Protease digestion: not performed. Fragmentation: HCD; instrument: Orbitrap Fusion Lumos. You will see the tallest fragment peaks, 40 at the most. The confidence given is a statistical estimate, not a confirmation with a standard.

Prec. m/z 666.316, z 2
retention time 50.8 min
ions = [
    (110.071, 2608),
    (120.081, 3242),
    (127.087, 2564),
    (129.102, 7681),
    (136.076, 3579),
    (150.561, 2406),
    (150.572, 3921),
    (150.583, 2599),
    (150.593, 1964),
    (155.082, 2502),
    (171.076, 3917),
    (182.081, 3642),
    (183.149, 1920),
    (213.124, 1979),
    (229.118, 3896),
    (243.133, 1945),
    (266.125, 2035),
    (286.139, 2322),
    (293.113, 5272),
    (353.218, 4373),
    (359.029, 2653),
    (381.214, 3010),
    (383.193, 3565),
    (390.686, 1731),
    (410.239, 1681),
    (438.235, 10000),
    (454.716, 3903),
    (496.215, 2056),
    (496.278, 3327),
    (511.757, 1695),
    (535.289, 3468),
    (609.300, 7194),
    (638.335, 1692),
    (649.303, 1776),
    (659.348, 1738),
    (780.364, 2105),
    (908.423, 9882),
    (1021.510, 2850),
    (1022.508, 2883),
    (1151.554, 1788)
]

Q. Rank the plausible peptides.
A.
1. HQTELGNQLEY: 0.99

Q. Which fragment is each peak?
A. 182.08 [y1 +Y]; 266.13 [b2 +HQ]; 496.22 [b4 +TE]; 609.30 [b5 +L]; 780.36 [b7 +GN]; 390.69 [b7^2]; 908.42 [b8 +Q]; 454.72 [b8^2]; 1021.51 [b9 +L]; 293.11 [y2-H2O]; 110.07 [immonium H]; 136.08 [immonium Y]; 1022.51 [b9+i]

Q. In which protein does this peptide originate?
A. Serine/threonine-protein kinase TAO2 (TAOK2, Q9UL54), residues 710 to 720.

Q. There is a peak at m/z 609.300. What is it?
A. The peak at m/z 609.300 is assigned to b5, which represents the first 5 residues (HQTEL), charge 1+.